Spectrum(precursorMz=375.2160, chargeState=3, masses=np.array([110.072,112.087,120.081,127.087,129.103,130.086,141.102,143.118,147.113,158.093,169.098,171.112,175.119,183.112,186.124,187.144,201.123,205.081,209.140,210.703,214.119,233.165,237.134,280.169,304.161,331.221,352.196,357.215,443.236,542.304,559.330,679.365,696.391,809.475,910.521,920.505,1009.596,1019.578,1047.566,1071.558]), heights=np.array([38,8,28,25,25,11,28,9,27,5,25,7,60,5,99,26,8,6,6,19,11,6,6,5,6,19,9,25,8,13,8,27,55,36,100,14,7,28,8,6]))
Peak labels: y1 175.12, y2 331.22, y4 559.33, y4²⁺ 280.17, y5 696.39, y6 809.48, y7 910.52, y8 1009.60, b2 214.12, y1-NH3 158.09, y3-NH3 443.24, y4-NH3 542.30, y5-NH3 679.37, a2 186.12, internal VT-H2O 183.11, internal VT 201.12, internal HV-CO 209.14, internal HV 237.13, internal TIH 352.20, imm H 110.07, imm R-NH3 112.09
Candidates, best first:
  NVTIHVERR, very strong, 99%
Elemental formula: C47H82N18O14; Monoisotopic mass: 1122.6258 Da; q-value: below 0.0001; Protein match: Pantothenate synthetase (panC, P52998); Location: 104-112; Species: Bacillus subtilis; Order not fixed by the main ion series: V6-E7

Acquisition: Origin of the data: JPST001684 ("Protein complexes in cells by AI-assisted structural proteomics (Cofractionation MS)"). Sampled organism(s): Bacillus subtilis subsp. subtilis str. 168. Sample details: strain: 168. Protease used: trypsin. Note that the instrument was Q Exactive.